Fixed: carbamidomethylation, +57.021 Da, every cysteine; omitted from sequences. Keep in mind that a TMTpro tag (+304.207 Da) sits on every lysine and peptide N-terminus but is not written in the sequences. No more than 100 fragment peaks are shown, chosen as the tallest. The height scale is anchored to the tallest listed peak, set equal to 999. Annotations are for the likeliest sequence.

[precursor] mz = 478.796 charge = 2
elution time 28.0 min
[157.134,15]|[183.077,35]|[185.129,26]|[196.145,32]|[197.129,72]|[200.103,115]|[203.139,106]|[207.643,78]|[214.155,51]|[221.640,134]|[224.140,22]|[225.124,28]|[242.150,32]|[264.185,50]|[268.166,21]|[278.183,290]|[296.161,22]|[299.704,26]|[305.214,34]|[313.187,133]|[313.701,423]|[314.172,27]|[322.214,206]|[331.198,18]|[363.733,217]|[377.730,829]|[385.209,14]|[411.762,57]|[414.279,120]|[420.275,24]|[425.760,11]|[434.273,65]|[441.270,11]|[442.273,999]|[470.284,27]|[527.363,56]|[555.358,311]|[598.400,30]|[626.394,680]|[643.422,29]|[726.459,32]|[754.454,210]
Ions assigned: 331.198 [y4]; 442.273 [b1]; 555.358 [b2]; 626.394 [b3]; 242.150 [y3-H2O]; 313.187 [y4-H2O]; 414.279 [a1]; 527.363 [a2]; 598.400 [a3]; 470.284 [precursor-NH3^2]; 305.214 [tag ion]
Likeliest peptide: HLAAAAV (75%)
Neutral mass: 955.577 Da

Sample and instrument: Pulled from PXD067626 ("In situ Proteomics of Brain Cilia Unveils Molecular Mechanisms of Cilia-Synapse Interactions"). Source species: Mus musculus. Sample details: extract: streptavidin-enriched biotinylated proteins; fraction: fraction 5. The protein sample was treated with trypsin for digestion. Fragmentation = HCD.